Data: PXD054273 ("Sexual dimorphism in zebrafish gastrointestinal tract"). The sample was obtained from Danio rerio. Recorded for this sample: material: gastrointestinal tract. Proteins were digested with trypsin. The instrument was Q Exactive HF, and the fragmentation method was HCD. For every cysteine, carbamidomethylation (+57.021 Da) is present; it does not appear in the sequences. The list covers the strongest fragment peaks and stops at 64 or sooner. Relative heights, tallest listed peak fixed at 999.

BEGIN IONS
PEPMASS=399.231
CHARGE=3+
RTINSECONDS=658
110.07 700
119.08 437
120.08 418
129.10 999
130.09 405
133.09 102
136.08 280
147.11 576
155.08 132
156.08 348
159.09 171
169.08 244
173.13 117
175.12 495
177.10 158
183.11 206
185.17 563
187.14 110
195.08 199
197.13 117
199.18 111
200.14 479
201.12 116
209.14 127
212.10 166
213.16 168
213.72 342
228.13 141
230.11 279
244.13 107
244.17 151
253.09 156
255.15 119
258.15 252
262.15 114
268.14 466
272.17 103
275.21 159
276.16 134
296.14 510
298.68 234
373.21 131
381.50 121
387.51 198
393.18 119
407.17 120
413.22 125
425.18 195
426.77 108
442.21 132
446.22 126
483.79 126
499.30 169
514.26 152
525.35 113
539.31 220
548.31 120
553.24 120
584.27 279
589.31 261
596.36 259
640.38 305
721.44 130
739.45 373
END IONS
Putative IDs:
* TQNLVDHIKK (confidence 99%)
Modified residues: none
Monoisotopic mass: 1194.6721 Da
Explained intensity: 31%
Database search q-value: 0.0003
Protein match: Myxovirus (Influenza virus) resistance G isoform X1 (mxg, A0A8M3APM4)
Location: 325-334
Precursor neutral mass: 1194.671 Da
Cleavage: one end was not made by the enzyme
Residues the ladder does not order: T1-Q2, H7-I8
Ion assignments:
- imm(H), 110.07
- y1-H2O+, 129.10
- y1-NH3+, 130.09
- y1+, 147.11
- b2-H2O+, 212.10
- b2+, 230.11
- y2+, 275.21
- y7++, 426.77
- y8++, 483.79
- y4+, 525.35
- y9-NH3++, 539.31
- y5+, 640.38
- y6-H2O+, 721.44
- y6+, 739.45